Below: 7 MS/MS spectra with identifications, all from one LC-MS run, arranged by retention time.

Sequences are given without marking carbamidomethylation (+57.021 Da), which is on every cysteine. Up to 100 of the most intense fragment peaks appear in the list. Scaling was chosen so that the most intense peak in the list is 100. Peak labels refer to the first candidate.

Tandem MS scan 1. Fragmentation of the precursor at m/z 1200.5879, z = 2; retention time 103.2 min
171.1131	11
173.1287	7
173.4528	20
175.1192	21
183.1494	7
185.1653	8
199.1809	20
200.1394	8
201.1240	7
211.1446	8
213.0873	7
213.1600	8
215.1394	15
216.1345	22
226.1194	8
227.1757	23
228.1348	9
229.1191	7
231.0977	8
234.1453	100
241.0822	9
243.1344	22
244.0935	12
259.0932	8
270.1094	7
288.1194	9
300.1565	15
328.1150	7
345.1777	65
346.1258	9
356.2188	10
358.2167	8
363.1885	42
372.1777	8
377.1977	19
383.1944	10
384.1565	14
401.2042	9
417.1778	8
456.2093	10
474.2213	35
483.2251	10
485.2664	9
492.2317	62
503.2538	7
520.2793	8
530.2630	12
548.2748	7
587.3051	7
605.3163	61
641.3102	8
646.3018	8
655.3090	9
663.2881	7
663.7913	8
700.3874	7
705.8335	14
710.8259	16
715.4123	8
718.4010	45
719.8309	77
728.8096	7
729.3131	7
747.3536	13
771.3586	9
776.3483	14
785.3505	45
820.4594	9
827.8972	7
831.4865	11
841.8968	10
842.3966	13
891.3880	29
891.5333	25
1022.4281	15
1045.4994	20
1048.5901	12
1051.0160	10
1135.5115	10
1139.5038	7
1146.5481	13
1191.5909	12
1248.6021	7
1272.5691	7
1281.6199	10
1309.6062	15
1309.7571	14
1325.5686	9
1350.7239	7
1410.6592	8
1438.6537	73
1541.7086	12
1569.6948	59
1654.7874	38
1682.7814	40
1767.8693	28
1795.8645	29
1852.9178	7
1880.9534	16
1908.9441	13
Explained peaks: 234.1453 is y2; 363.1885 is y3; 492.2317 is y4; 605.3163 is y5; 718.4010 is y6; 831.4865 is y7; 1852.9178 is y15; 1051.0160 is y17++; 171.1131 is b2; 300.1565 is b3; 401.2042 is b4; 548.2748 is b5; 1045.4994 is b9; 1146.5481 is b10; 1309.6062 is b11; 655.3090 is b11++; 1438.6537 is b12; 719.8309 is b12++; 1569.6948 is b13; 785.3505 is b13++; 1682.7814 is b14; 841.8968 is b14++; 1795.8645 is b15; 1908.9441 is b16; 216.1345 is y2-H2O; 345.1777 is y3-H2O; 474.2213 is y4-H2O; 587.3051 is y5-H2O; 700.3874 is y6-H2O; 383.1944 is b4-H2O; 530.2630 is b5-H2O; 646.3018 is b11-H2O++; 710.8259 is b12-H2O++; 776.3483 is b13-H2O++; 520.2793 is a5; 1281.6199 is a11; 1410.6592 is a12; 1541.7086 is a13; 1654.7874 is a14; 1767.8693 is a15; 1880.9534 is a16; 1191.5909 is prec-H2O++; 199.1809 is int(IL-CO); 213.0873 is int(ET-H2O); 215.1394 is int(LE-CO); 227.1757 is int(IL); 231.0977 is int(ET); 241.0822 is int(EE-H2O); 243.1344 is int(LE); 259.0932 is int(EE); 270.1094 is int(GET-H2O); 288.1194 is int(GET); 328.1150 is int(EES-H2O); 346.1258 is int(EES); 356.2188 is int(LLE); 358.2167 is int(MIL); 372.1777 is int(LEE); 842.3966 is b14++ iso1
Putative peptide: LGETFPERDTYEMILLEESK (prob. 90%); or IGETFPERDTYEMILLEESK (prob. 5%)
I/L variants: identical fragment masses.

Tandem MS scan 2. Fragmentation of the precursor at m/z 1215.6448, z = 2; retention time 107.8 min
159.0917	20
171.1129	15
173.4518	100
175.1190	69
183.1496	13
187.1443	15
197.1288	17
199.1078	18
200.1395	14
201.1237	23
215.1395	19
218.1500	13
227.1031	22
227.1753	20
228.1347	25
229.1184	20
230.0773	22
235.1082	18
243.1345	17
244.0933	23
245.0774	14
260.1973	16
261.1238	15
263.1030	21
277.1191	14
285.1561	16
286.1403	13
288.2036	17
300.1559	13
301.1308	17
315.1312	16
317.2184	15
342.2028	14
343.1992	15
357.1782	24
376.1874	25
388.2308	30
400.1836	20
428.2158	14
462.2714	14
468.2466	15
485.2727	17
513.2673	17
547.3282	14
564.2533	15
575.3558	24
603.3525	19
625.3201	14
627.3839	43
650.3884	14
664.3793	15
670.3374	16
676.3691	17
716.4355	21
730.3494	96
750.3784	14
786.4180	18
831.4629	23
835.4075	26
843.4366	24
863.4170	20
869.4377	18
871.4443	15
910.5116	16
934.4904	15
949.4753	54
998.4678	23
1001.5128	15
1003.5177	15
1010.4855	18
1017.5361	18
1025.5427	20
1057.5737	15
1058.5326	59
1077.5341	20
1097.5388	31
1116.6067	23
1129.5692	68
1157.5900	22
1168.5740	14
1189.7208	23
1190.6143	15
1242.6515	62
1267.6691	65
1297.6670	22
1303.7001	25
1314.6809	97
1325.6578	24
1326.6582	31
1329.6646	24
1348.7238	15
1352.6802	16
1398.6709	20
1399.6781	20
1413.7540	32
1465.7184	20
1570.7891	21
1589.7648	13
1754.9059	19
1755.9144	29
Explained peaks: 218.1500 is y2; 317.2184 is y3; 650.3884 is y6; 1314.6809 is y12; 1413.7540 is y13; 343.1992 is b3; 603.3525 is b5; 716.4355 is b6; 831.4629 is b7; 1017.5361 is b8; 1116.6067 is b9; 200.1395 is y2-H2O; 201.1237 is y2-NH3; 462.2714 is y4-H2O; 1297.6670 is y12-NH3; 575.3558 is a5; 159.0917 is imm(W)
Putative peptide: KVDFLLDWVPNTNHTGLYVAK (prob. 90%)

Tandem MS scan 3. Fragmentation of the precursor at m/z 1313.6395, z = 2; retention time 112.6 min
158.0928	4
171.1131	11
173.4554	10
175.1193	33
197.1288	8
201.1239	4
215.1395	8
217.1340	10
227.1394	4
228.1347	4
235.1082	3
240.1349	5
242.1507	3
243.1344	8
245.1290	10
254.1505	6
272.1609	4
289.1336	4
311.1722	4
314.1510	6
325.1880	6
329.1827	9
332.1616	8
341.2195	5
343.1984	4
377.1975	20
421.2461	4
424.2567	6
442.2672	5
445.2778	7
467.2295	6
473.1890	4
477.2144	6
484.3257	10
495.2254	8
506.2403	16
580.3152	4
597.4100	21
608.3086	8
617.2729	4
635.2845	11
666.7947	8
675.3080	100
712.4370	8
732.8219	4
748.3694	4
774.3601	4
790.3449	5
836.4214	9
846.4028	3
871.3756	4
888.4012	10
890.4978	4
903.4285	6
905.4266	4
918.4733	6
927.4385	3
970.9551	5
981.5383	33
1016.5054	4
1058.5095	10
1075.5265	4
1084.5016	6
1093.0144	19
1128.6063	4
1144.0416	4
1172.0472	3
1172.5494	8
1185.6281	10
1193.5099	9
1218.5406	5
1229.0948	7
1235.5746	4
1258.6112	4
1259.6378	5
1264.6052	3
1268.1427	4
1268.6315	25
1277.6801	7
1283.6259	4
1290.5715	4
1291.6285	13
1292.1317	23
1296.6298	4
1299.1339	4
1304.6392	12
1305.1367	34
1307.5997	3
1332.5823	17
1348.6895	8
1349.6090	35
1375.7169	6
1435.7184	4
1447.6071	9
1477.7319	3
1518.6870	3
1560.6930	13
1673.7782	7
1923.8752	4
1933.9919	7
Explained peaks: 175.1193 is y1; 377.1975 is y3; 506.2403 is y4; 635.2845 is y5; 905.4266 is y7; 1075.5265 is y9; 1235.5746 is y10; 1349.6090 is y11; 675.3080 is y11++; 732.8219 is y12++; 927.4385 is y15++; 970.9551 is y16++; 1093.0144 is y18++; 1172.0472 is y20++; 171.1131 is b2; 341.2195 is b4; 442.2672 is b5; 1277.6801 is b12; 158.0928 is y1-NH3; 617.2729 is y5-H2O; 774.3601 is y6-NH3; 888.4012 is y7-NH3; 1058.5095 is y9-NH3; 1218.5406 is y10-NH3; 1332.5823 is y11-NH3; 666.7947 is y11-NH3++; 1447.6071 is y12-NH3; 1560.6930 is y13-NH3; 1673.7782 is y14-NH3; 1923.8752 is y16-NH3; 1084.5016 is y18-NH3++; 424.2567 is b5-H2O; 918.4733 is b9-H2O; 1304.6392 is prec-H2O++; 1305.1367 is prec-NH3++; 217.1340 is int(PF-CO); 228.1347 is int(IN); 235.1082 is int(FS); 242.1507 is int(AIG); 245.1290 is int(PF); 254.1505 is int(IGT-H2O); 272.1609 is int(IGT); 314.1510 is int(PFS-H2O); 332.1616 is int(PFS); 343.1984 is int(AIGT); 495.2254 is int(PFSY); 608.3086 is int(PFSYI); 1172.5494 is y20++ iso1
Putative peptide: VAIGTPFSYILDNCGINREEMAR (prob. 99%)

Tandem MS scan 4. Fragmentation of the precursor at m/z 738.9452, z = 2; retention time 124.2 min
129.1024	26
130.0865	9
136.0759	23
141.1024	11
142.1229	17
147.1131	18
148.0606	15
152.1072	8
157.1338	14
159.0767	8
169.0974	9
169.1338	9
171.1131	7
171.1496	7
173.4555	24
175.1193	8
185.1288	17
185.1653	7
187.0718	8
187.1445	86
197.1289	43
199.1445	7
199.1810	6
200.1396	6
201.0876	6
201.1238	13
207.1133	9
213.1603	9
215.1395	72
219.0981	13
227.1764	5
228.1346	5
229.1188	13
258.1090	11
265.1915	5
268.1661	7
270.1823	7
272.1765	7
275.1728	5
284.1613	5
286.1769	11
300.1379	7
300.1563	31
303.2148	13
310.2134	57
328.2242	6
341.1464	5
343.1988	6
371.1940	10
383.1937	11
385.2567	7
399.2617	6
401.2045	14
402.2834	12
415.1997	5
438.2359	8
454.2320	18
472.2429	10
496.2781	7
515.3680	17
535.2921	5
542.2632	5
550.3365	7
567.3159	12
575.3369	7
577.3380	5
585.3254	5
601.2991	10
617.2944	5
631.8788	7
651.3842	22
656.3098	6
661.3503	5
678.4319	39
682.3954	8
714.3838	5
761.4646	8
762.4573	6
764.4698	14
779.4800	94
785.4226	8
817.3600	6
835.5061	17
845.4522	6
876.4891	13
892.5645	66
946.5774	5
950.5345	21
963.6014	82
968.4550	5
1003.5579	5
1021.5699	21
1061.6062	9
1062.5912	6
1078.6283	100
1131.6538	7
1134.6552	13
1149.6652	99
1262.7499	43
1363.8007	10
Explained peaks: 147.1131 is y1; 303.2148 is y2; 402.2834 is y3; 515.3680 is y4; 678.4319 is y5; 779.4800 is y6; 892.5645 is y7; 963.6014 is y8; 1078.6283 is y9; 1149.6652 is y10; 575.3369 is y10++; 1262.7499 is y11; 631.8788 is y11++; 1363.8007 is y12; 215.1395 is b2; 328.2242 is b3; 399.2617 is b4; 585.3254 is b6; 129.1024 is y1-H2O; 130.0865 is y1-NH3; 385.2567 is y3-NH3; 761.4646 is y6-H2O; 762.4573 is y6-NH3; 946.5774 is y8-NH3; 1061.6062 is y9-NH3; 1131.6538 is y10-H2O; 197.1289 is b2-H2O; 310.2134 is b3-H2O; 496.2781 is b5-H2O; 567.3159 is b6-H2O; 187.1445 is a2; 157.1338 is int(LA-CO); 159.0767 is int(AD-CO); 185.1288 is int(LA); 185.1653 is int(IV-CO); 187.0718 is int(AD); 213.1603 is int(IV); 258.1090 is int(ADA); 268.1661 is int(TLA-H2O); 286.1769 is int(TLA); 300.1563 is int(LAD); 371.1940 is int(LADA); 401.2045 is int(TLAD); 136.0759 is imm(Y)
Putative peptide: LTLADALTYIVRK (prob. 99%)

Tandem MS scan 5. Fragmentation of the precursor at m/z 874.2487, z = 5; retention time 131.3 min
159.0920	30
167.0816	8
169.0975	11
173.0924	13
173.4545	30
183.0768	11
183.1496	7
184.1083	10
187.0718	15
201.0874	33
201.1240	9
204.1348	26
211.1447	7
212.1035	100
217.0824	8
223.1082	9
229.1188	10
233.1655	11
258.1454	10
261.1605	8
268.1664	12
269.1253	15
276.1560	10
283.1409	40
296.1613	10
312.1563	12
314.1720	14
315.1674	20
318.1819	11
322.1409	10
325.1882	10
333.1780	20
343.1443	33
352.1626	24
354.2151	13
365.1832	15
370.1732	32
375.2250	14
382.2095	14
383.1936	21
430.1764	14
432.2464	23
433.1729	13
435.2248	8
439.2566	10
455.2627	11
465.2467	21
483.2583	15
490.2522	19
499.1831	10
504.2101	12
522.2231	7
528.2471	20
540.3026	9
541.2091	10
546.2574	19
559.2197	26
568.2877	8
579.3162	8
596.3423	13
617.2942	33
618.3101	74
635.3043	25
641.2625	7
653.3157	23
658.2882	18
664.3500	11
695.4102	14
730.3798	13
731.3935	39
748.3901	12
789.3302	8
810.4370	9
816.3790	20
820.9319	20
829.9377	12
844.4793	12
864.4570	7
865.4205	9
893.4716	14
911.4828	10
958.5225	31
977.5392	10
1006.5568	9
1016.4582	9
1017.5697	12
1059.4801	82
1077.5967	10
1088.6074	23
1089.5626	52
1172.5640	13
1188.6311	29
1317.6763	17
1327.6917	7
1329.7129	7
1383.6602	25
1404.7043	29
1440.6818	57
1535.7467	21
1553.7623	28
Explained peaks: 276.1560 is y2; 375.2250 is y3; 490.2522 is y4; 653.3157 is y5; 816.3790 is y6; 1059.4801 is y8; 1172.5640 is y9; 1383.6602 is y11; 1440.6818 is y12; 1553.7623 is y13; 201.0874 is b2; 314.1720 is b3; 635.3043 is b6; 748.3901 is b7; 1329.7129 is b12; 829.9377 is b15++; 258.1454 is y2-H2O; 1535.7467 is y13-H2O; 183.0768 is b2-H2O; 296.1613 is b3-H2O; 383.1936 is b4-H2O; 546.2574 is b5-H2O; 617.2942 is b6-H2O; 730.3798 is b7-H2O; 820.9319 is b15-H2O++; 173.0924 is a2; 268.1664 is int(IGP); 269.1253 is int(GPN); 283.1409 is int(PAN); 315.1674 is int(NSI); 318.1819 is int(FLG); 322.1409 is int(SYA); 325.1882 is int(PNI); 354.2151 is int(QKP); 370.1732 is int(PANS); 382.2095 is int(IGPN); 435.2248 is int(AISY); 439.2566 is int(PIID); 483.2583 is int(PANSI); 499.1831 is int(GYYD); 540.3026 is int(PIIDT); 568.2877 is int(PNIWG); 596.3423 is int(PANSII); 159.0920 is imm(W)
Putative peptide: EAISYAIDQKPIIDTVFLGAGEPANSIIGPNIWGYYDVEK (prob. 90%)

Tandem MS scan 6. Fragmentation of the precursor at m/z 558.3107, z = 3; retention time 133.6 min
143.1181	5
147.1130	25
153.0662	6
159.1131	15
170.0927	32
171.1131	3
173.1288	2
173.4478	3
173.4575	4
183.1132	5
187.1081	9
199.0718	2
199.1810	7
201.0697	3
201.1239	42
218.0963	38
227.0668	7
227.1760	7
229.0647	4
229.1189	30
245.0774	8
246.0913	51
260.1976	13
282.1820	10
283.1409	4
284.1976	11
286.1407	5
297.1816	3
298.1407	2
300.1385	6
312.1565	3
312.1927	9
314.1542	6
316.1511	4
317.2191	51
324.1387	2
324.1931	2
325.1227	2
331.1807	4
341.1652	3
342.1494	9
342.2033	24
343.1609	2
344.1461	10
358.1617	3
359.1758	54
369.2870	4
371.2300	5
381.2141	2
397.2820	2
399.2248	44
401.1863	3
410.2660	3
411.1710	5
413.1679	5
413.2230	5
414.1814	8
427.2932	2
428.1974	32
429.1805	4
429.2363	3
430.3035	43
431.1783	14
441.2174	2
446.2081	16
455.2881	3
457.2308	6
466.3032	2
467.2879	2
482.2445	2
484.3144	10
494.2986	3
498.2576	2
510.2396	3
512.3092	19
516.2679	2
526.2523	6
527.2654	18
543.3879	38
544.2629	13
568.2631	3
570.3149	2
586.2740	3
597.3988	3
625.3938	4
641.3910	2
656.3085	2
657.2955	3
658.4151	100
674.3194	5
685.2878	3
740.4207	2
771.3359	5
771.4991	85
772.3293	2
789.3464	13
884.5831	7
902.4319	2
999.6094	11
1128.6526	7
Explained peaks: 147.1130 is y1; 260.1976 is y2; 317.2191 is y3; 159.1131 is y3++; 430.3035 is y4; 543.3879 is y5; 658.4151 is y6; 771.4991 is y7; 884.5831 is y8; 999.6094 is y9; 1128.6526 is y10; 246.0913 is b2; 359.1758 is b3; 446.2081 is b4; 674.3194 is b6; 789.3464 is b7; 902.4319 is b8; 641.3910 is y6-NH3; 229.0647 is b2-NH3; 341.1652 is b3-H2O; 342.1494 is b3-NH3; 428.1974 is b4-H2O; 429.1805 is b4-NH3; 527.2654 is b5-H2O; 656.3085 is b6-H2O; 657.2955 is b6-NH3; 771.3359 is b7-H2O; 218.0963 is a2; 331.1807 is a3; 143.1181 is int(LG-CO); 171.1131 is int(LG); 173.1288 is int(LS-CO); 183.1132 is int(LS-H2O); 187.1081 is int(SV); 199.1810 is int(IL-CO); 201.1239 is int(LS); 227.0668 is int(ED-H2O); 227.1760 is int(IL); 229.1189 is int(VE); 245.0774 is int(ED); 284.1976 is int(ILG); 298.1407 is int(SVE-H2O); 316.1511 is int(SVE); 342.2033 is int(DIL); 344.1461 is int(VED); 358.1617 is int(EDI); 397.2820 is int(ILGI); 399.2248 is int(DILG); 429.2363 is int(LSVE); 431.1783 is int(SVED); 455.2881 is int(ILDI); 457.2308 is int(VEDI)
Putative peptide: NMLSVEDILDILGIK (prob. 98%)

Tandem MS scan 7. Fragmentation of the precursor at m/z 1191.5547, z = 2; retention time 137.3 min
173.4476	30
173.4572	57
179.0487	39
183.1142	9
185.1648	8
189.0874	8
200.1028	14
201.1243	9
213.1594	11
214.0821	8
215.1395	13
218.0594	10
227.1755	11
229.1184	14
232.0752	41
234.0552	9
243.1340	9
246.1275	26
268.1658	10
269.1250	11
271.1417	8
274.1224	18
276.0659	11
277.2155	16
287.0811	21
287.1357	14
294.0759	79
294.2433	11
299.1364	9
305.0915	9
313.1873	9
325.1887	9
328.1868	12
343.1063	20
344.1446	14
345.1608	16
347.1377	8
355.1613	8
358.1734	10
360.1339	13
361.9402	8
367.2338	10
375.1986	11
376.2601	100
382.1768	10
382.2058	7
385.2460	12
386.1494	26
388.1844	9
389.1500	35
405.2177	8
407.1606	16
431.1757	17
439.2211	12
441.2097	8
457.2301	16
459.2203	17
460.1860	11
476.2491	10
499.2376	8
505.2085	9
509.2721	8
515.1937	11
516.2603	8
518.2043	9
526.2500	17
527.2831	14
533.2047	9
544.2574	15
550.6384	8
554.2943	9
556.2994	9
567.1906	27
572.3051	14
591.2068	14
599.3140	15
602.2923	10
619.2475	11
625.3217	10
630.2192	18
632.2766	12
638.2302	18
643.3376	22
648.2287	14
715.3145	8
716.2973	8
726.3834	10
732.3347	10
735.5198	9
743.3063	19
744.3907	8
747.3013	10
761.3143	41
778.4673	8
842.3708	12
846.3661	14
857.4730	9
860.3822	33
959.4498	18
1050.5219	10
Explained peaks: 179.0487 is y1; 294.0759 is y2; 407.1606 is y3; 567.1906 is y4; 638.2302 is y5; 218.0594 is b2; 305.0915 is b3; 533.2047 is b5; 648.2287 is b6; 761.3143 is b7; 860.3822 is b8; 959.4498 is b9; 276.0659 is y2-H2O; 389.1500 is y3-H2O; 287.0811 is b3-H2O; 386.1494 is b4-H2O; 515.1937 is b5-H2O; 630.2192 is b6-H2O; 743.3063 is b7-H2O; 842.3708 is b8-H2O; 505.2085 is a5; 269.1250 is int(SAQ-H2O); 271.1417 is int(AQA); 287.1357 is int(SAQ); 328.1868 is int(DIV); 344.1446 is int(VED); 345.1608 is int(ACI); 347.1377 is int(CSV); 358.1734 is int(SAQA); 360.1339 is int(QAC); 385.2460 is int(VLTA); 388.1844 is int(TSAQ); 431.1757 is int(SVED); 457.2301 is int(VEDI); 460.1860 is int(ACID)
Putative peptide: GCSVEDIVVLTAITSAQACIDC (prob. 99%)

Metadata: The sample was prepared from Fusobacterium nucleatum subsp. nucleatum ATCC 23726. Digestion enzyme: trypsin. The mass spectrometer used was Orbitrap Fusion, with HCD as the fragmentation method.